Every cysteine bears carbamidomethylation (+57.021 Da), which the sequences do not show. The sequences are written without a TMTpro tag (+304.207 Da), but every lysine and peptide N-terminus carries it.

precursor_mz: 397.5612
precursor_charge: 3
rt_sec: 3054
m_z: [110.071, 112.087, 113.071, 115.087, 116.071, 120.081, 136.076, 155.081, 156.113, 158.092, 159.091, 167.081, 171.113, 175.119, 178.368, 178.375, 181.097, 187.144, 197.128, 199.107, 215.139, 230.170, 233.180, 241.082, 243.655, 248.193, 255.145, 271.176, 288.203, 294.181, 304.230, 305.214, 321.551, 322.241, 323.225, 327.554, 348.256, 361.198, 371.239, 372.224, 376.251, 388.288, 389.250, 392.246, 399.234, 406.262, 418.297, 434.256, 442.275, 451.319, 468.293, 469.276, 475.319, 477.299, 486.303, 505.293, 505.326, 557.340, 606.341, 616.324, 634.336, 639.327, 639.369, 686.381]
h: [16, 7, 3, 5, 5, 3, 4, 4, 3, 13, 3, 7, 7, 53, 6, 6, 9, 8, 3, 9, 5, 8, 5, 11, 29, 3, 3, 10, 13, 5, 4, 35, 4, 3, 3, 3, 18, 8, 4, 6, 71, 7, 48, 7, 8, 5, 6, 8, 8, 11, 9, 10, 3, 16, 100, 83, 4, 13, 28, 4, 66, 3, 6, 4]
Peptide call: AEEAPTLR
Assignment confidence: confident
PTMs: only the fixed ones
Theoretical neutral mass: 1189.6627 Da
Precursor error: -0.8 ppm
Matched intensity: 77%
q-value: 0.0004
Source protein: Protein disulfide-isomerase A2 (Pdia2, D3Z6P0)
Taxon: Mus musculus
Order not fixed by the main ion series: none
Fragment assignments:
mz,ion
112.087,R-NH3 immonium
158.092,y1-NH3+
171.113,internal PT-CO
175.119,y1+
181.097,internal PT-H2O
187.144,internal TL-CO
197.128,internal TL-H2O
199.107,internal PT
215.139,internal TL
243.655,y4++
271.176,y2-NH3+
288.203,y2+
305.214,tag ion
348.256,a1+
371.239,y3-H2O+
372.224,y3-NH3+
376.251,b1+
389.250,y3+
468.293,y4-H2O+
469.276,y4-NH3+
477.299,a2+
486.303,y4+
505.293,b2+
557.340,y5+
606.341,a3+
616.324,b3-H2O+
634.336,b3+
686.381,y6+

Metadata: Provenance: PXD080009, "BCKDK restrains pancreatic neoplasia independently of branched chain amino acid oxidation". Species: Mus musculus. Sample conditions: material: pancreas tissue; extract: phosphopeptide enrichment (Fe-NTA). The proteins had been digested by trypsin. MS/MS on Orbitrap Fusion Lumos, fragmentation by HCD.